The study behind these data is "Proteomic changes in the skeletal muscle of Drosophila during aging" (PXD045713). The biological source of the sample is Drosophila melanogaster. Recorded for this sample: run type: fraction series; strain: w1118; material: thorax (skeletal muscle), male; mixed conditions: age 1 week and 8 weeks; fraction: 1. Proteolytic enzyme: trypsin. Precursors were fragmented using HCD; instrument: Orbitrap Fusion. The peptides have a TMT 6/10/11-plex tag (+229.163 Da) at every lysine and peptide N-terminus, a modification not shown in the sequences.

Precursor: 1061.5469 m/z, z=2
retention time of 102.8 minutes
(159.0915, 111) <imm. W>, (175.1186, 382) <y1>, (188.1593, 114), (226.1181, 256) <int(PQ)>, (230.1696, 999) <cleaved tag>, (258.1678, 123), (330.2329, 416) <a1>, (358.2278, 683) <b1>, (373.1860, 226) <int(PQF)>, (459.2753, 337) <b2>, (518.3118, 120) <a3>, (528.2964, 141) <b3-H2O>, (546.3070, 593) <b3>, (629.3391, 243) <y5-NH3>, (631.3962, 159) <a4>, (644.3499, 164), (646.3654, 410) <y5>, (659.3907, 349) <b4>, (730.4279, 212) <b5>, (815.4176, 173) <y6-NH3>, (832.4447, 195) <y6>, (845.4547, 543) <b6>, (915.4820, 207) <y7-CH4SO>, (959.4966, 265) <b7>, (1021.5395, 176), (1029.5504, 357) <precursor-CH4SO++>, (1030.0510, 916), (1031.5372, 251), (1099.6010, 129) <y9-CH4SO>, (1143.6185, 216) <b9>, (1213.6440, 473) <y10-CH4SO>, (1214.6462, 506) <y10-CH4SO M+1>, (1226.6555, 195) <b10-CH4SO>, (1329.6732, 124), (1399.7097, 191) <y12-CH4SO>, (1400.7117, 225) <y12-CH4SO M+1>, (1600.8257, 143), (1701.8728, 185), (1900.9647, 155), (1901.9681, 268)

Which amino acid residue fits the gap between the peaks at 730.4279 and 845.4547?
The gap comes to 115.0268. The residue that fits is aspartate (D), residue mass 115.0269.

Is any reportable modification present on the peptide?
Yes, modified as follows: oxidation on M10.

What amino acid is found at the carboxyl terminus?
Arginine, symbol R.

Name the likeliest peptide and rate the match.
QTSIADNAIM(ox)WPQFVR
ID confidence: secure, 99%
Also possible: none found